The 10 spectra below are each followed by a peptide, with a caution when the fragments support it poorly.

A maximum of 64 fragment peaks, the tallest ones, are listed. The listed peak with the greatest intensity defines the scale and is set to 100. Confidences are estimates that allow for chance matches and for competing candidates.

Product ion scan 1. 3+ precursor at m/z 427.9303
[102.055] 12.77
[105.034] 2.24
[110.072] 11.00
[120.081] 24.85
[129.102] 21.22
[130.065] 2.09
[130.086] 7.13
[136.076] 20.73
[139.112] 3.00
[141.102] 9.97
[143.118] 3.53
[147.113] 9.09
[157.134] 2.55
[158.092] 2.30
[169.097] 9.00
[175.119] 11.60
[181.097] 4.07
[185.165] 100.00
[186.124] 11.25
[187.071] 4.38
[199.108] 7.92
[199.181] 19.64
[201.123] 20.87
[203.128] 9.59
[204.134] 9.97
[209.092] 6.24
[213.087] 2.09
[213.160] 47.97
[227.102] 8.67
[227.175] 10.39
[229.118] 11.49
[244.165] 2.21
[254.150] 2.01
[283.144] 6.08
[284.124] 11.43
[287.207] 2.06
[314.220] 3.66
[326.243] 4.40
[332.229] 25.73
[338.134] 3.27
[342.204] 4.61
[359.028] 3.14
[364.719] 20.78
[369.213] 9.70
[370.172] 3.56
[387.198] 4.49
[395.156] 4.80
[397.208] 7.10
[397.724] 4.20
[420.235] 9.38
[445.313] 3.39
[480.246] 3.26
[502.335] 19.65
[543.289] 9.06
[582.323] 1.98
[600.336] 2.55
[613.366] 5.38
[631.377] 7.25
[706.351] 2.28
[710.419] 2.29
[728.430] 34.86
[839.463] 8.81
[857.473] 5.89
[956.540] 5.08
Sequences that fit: {"VLIVEPEGIK(+57.02)K": "75%"}
Precursor neutral mass: 1280.769 Da
Peak identities: a2 = 185.165, b2 = 213.160, y6 = 728.430, y2 = 332.229, y1-H2O = 129.102, int(VE-CO) = 201.123, y6^2 = 364.719, y4 = 502.335, int(LI-CO) = 199.181, imm. E = 102.055, int(VE) = 229.118, int(PEG) = 284.124, int(LI) = 227.175, y7-H2O^2 = 420.235, y1 = 147.113, y7-H2O = 839.463, int(EP) = 227.102, int(EP-CO) = 199.108, y5 = 631.377, y1-NH3 = 130.086, int(PEGI) = 397.208, int(EP-H2O) = 209.092, y7 = 857.473, y5-H2O = 613.366, y8 = 956.540, int(IVE) = 342.204, b3 = 326.243, int(EG) = 187.071, y2-H2O = 314.220, y3 = 445.313, y6-H2O = 710.419, int(PEGIK(+57.02)) = 582.323

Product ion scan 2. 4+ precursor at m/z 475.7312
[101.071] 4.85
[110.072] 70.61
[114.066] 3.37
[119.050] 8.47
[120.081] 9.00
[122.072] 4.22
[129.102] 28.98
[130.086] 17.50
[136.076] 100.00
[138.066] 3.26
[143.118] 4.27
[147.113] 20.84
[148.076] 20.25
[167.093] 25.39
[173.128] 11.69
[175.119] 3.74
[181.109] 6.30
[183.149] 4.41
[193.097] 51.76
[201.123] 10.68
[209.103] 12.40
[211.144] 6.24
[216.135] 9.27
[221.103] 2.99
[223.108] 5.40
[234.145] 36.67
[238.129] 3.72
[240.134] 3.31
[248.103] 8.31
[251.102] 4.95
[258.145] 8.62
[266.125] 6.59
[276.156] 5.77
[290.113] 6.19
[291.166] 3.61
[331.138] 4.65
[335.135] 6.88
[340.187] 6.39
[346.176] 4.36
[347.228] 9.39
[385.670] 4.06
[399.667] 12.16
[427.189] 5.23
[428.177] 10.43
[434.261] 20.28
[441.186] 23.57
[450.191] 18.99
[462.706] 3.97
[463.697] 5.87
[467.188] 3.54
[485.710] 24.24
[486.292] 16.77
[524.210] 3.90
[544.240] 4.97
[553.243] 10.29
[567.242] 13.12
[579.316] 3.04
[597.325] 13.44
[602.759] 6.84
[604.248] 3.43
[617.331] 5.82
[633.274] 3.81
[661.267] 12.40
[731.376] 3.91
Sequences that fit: {"(+57.02)-HAEEHHTAYAVYSLSK": "30%", "HAEEH(+57.02)HTAYAVYSLSK": "20%", "HAEE(+57.02)HHTAYAVYSLSK": "5%", "HAE(+57.02)EHHTAYAVYSLSK": "5%"}
Precursor neutral mass: 1898.896 Da
Peak identities under the best match: imm. Y = 136.076, imm. H = 110.072, y2 = 234.145, y1-H2O = 129.102, a1 = 167.093, b8^2 = 485.710, b7-H2O^2 = 441.186, y1 = 147.113, y4 = 434.261, b7^2 = 450.191, y1-NH3 = 130.086, y5 = 597.325, b9^2 = 567.242, b5 = 661.267, b6^2 = 399.667, int(SL-CO) = 173.128, int(SL) = 201.123, y3 = 347.228, y2-H2O = 216.135, b10^2 = 602.759, b2 = 266.125, y6-NH3^2 = 340.187, int(YS-CO) = 223.108, int(YS) = 251.102, b5^2 = 331.138, b4 = 524.210, a5 = 633.274, a2 = 238.129, int(AEEH) = 467.188, y5-H2O = 579.316

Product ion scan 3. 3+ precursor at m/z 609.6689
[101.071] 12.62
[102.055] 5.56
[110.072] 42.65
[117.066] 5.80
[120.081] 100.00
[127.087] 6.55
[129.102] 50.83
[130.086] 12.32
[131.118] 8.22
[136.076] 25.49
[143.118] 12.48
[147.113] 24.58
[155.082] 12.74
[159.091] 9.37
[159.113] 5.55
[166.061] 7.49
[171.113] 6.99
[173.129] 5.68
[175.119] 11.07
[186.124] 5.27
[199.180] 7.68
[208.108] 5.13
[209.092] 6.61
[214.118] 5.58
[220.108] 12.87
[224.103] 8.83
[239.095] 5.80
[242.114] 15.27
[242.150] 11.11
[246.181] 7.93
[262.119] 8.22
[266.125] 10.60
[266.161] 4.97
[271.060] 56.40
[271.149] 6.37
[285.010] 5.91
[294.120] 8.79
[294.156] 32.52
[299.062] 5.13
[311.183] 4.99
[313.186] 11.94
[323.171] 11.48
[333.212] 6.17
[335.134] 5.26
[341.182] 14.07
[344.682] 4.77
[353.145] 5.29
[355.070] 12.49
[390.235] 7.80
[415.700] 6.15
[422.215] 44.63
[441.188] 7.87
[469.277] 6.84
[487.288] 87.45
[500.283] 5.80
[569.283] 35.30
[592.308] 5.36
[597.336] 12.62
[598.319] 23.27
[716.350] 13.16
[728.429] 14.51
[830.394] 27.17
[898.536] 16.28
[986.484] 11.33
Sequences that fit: {"(+57.02)-VHQFFNVGLIQPGSVK": "70%"}
Precursor neutral mass: 1825.985 Da
Peak identities: imm. F = 120.081, y5 = 487.288, a1 = 129.102, b3 = 422.215, imm. H = 110.072, b4 = 569.283, b2 = 294.156, b6 = 830.394, y1 = 147.113, y6-NH3 = 598.319, y9 = 898.536, int(PGS) = 242.114, y7 = 728.429, int(PGSV) = 341.182, b5 = 716.350, int(PG) = 155.082, imm. Q = 101.071, y6-H2O = 597.336, int(GL-CO) = 143.118, y1-NH3 = 130.086, b8 = 986.484, int(IQ) = 242.150, int(HQ) = 266.125, int(PGS-H2O) = 224.103, int(FN) = 262.119, y2 = 246.181, y4 = 390.235, int(GL) = 171.113, y5-H2O = 469.277, int(PG-CO) = 127.087, y3 = 333.212, b6^2 = 415.700, int(NV) = 214.118, int(NV-CO) = 186.124, a2 = 266.161

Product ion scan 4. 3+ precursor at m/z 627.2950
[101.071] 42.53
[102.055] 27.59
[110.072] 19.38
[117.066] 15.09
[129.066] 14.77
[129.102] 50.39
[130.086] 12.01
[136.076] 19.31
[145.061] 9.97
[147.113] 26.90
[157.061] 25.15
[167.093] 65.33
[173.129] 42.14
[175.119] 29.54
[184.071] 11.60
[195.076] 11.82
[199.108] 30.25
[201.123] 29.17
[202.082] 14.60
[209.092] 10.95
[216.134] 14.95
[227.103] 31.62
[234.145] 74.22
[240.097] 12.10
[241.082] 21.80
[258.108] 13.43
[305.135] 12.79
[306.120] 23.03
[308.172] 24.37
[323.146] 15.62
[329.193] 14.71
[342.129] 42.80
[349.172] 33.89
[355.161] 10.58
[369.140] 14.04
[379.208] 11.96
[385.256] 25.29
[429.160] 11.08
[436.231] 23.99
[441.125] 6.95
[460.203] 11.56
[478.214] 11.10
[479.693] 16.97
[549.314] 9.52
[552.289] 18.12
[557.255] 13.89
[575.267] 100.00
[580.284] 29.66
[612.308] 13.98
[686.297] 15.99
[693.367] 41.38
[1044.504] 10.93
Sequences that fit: {"(+57.02)-GSIQHLPEQEEPEDSK": "75%"}
Precursor neutral mass: 1878.863 Da
Peak identities: y5 = 575.267, y2 = 234.145, y1-H2O = 129.102, int(PED) = 342.129, imm. Q = 101.071, b6 = 693.367, y3 = 349.172, b5 = 580.284, imm. E = 102.055, y1 = 147.113, imm. H = 110.072, a5 = 552.289, y6-H2O = 686.297, y2-H2O = 216.134, b2 = 202.082, y5-H2O = 557.255, y1-NH3 = 130.086, int(IQH) = 379.208, b2-H2O = 184.071, y4-H2O = 460.203, y4 = 478.214, int(PEDS) = 429.160, int(PEQ) = 355.161

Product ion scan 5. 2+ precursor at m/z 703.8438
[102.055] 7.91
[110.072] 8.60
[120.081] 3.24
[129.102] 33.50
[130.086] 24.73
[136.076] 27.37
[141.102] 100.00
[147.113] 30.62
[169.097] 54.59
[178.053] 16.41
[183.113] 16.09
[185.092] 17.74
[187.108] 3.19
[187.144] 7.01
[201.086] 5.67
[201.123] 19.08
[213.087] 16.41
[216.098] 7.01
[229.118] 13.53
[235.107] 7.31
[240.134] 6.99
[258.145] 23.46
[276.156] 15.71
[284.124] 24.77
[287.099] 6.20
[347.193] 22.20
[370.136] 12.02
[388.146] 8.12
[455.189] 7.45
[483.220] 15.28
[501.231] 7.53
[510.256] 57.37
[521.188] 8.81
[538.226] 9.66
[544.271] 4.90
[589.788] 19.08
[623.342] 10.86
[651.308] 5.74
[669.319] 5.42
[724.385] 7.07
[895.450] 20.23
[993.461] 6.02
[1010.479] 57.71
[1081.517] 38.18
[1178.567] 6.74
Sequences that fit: {"IDPAN(+0.98)GNTIYAEK": "98%"}
Mods: deamidation on N5 | Calculated mass: 1405.6725 Da | Precursor mass error: +0.4 ppm | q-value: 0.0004 | Precursor neutral mass: 1405.673 Da
Peak identities: int(PA-CO) = 141.102, y9 = 1010.479, y4 = 510.256, int(PA) = 169.097, y10 = 1081.517, y1-H2O = 129.102, y1 = 147.113, imm. Y = 136.076, int(DPA) = 284.124, y1-NH3 = 130.086, y2-H2O = 258.145, y3 = 347.193, y8 = 895.450, a2 = 201.123, y11^2 = 589.788, int(DP-CO) = 185.092, int(DP) = 213.087, y2 = 276.156, b2 = 229.118, y5 = 623.342, int(N(+0.98)GNT) = 388.146, imm. E = 102.055, int(PAN(+0.98)GN) = 455.189, int(YA) = 235.107, y6 = 724.385, int(NT) = 216.098, y11 = 1178.567, int(N(+0.98)GN) = 287.099, y9-NH3 = 993.461, int(AE) = 201.086

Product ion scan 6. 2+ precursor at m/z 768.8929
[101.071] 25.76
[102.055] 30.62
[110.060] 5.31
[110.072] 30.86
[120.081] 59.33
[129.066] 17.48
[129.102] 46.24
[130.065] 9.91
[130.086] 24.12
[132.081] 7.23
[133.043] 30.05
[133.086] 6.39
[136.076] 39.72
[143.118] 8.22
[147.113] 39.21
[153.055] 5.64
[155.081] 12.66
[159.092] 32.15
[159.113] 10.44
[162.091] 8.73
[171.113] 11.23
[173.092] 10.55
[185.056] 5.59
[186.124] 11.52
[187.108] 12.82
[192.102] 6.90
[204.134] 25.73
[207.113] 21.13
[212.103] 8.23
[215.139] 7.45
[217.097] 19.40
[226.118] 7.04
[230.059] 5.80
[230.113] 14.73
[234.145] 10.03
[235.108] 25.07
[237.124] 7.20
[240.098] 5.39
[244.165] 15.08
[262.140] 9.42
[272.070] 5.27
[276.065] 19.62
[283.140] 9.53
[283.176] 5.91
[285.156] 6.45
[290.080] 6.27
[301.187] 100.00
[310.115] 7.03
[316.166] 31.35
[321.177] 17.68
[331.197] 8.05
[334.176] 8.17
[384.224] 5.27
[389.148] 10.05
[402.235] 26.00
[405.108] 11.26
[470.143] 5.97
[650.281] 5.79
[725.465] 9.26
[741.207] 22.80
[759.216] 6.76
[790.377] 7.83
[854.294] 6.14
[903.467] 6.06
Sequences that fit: {"FSVATQIC(+57.02)N(+0.98)ITPGK": "95%"}
Mods: carbamidomethylation on C8 and deamidation on N9 | Calculated mass: 1535.7654 Da | Precursor mass error: +3.8 ppm | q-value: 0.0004 | Precursor neutral mass: 1535.771 Da
Peak identities: y3 = 301.187, imm. F = 120.081, y1-H2O = 129.102, y1 = 147.113, b3-H2O = 316.166, imm. C(cam) = 133.043, y4 = 402.235, imm. Q = 101.071, y2 = 204.134, b2 = 235.108, y1-NH3 = 130.086, a2 = 207.113, b2-H2O = 217.097, y2-NH3 = 187.108, y2-H2O = 186.124, int(IC(+57.02)N(+0.98)) = 389.148, b3 = 334.176, y7 = 790.377, y8 = 903.467, y3-H2O = 283.176, y4-H2O = 384.224

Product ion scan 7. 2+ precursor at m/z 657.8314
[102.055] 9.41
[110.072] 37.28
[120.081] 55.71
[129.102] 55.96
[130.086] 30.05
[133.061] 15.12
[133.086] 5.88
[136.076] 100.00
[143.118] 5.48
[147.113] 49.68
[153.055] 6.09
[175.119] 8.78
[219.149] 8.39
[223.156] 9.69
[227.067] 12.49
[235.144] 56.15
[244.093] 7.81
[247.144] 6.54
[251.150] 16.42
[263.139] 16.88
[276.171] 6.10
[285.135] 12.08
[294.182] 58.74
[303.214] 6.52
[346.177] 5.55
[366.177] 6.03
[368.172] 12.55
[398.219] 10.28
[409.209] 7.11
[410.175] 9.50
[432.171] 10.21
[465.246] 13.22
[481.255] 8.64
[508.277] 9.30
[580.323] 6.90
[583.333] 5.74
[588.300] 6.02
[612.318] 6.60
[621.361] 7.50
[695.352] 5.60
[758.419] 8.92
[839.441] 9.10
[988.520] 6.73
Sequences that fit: {"YVM(+15.99)FHLVN(+0.98)FK": "99%"}
Mods: oxidation on M3 and deamidation on N8 | Calculated mass: 1313.6478 Da | Precursor mass error: +0.3 ppm | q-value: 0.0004 | Precursor neutral mass: 1313.648 Da
Peak identities: imm. Y = 136.076, y2 = 294.182, a2 = 235.144, y1-H2O = 129.102, imm. F = 120.081, y1 = 147.113, imm. H = 110.072, y1-NH3 = 130.086, b2 = 263.139, int(HL) = 251.150, int(HLVN(+0.98)) = 465.246, int(FH) = 285.135, int(FHL) = 398.219, int(M(+15.99)FH) = 432.171, int(HL-CO) = 223.156, b3 = 410.175, y4 = 508.277, y6 = 758.419, y5 = 621.361, y3 = 409.209, y8-CH4SO = 988.520, y2-H2O = 276.171, b3-CH4SO = 346.177

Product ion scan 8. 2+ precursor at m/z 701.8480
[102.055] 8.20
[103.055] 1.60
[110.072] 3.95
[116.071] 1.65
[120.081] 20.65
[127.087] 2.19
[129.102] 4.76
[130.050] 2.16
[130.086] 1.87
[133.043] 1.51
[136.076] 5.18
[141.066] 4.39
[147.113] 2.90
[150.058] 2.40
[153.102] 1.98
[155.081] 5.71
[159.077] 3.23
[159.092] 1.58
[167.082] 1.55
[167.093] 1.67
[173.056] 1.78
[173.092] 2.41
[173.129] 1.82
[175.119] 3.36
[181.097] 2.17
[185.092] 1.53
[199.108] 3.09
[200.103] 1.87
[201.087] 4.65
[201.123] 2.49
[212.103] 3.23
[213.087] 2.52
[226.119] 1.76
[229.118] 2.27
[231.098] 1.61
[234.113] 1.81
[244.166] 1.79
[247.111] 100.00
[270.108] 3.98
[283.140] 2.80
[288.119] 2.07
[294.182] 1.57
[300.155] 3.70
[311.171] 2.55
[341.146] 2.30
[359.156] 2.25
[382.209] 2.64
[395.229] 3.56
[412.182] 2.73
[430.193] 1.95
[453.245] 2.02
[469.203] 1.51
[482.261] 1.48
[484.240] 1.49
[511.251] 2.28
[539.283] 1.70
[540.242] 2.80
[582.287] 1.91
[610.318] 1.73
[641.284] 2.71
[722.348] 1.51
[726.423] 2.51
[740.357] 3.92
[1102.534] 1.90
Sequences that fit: {"GTEAAGATVVEAVPM": "90%"}
Mods: none | Calculated mass: 1401.6810 Da | Precursor mass error: +0.3 ppm | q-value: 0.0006 | Precursor neutral mass: 1401.681 Da | Cleavage: one end was not made by the enzyme
Peak identities: y2 = 247.111, imm. E = 102.055, int(AT-H2O) = 155.081, int(EA) = 201.087, b2-H2O = 141.066, b3-H2O = 270.108, b9-H2O = 740.357, int(VEA) = 300.155, b2 = 159.077, b7-H2O = 540.242, b5-H2O = 412.182, b8-H2O = 641.284, int(TE-H2O) = 213.087, int(TV) = 201.123, int(AT) = 173.092, y1 = 150.058, b4-H2O = 341.146, int(VE) = 229.118, b4 = 359.156, b3 = 288.119, b5 = 430.193, int(AAG) = 200.103, int(TV-CO) = 173.129, int(TE) = 231.098, b6-H2O = 469.203

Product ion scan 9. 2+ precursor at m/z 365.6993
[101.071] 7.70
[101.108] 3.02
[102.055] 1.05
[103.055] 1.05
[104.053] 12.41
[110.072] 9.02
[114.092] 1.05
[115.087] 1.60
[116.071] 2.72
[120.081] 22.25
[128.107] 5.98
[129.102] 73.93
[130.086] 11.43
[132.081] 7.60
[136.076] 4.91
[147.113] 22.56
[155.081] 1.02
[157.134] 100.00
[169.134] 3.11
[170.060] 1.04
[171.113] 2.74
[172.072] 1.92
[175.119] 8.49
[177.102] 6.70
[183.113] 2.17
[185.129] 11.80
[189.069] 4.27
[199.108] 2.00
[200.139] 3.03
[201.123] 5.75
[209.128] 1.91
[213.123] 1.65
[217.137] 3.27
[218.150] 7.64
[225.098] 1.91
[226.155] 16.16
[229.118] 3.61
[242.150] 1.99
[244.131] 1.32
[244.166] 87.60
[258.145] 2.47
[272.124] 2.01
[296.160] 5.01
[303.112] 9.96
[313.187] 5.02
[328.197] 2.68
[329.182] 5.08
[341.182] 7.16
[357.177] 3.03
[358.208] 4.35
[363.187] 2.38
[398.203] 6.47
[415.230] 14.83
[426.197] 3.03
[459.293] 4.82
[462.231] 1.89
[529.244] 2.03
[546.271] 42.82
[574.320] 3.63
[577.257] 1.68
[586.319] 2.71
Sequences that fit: {"AIMGNPK": "99%"}
Mods: none | Calculated mass: 729.3843 Da | Precursor mass error: -0.4 ppm | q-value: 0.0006 | Precursor neutral mass: 729.384 Da | Cleavage: one end was not made by the enzyme
Peak identities: a2 = 157.134, y2 = 244.166, y1-H2O = 129.102, y5 = 546.271, y1 = 147.113, y2-H2O = 226.155, y4 = 415.230, imm. M = 104.053, b2 = 185.129, y1-NH3 = 130.086, int(MGN) = 303.112, y3-NH3 = 341.182, y4-NH3 = 398.203, y3 = 358.208, int(MG) = 189.069, imm. K = 101.108, y5-NH3 = 529.244, int(GN) = 172.072

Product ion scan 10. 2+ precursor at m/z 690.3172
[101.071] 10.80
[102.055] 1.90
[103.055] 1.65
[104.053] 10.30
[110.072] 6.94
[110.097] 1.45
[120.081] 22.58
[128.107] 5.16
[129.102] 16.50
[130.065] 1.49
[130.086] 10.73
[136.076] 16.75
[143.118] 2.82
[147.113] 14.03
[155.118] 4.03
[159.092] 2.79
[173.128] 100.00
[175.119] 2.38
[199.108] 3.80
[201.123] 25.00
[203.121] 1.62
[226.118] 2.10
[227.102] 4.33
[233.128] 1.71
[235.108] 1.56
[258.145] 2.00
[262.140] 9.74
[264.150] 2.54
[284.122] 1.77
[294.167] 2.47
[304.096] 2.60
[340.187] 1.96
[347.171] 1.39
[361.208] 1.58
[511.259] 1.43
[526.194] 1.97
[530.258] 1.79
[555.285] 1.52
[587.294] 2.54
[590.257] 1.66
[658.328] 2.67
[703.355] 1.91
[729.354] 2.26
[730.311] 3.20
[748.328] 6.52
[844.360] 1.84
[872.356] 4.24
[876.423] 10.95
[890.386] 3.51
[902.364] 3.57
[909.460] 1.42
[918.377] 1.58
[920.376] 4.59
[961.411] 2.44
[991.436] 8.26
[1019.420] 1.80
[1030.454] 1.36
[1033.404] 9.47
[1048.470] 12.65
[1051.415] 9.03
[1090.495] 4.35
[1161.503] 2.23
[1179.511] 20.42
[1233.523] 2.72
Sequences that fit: none found
Precursor neutral mass: 1378.620 Da

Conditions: In terms of species, the sample is from Rattus norvegicus. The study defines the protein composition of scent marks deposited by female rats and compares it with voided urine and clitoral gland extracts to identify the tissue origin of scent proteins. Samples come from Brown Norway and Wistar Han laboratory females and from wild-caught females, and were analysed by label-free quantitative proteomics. Peptides were produced with trypsin as the protease.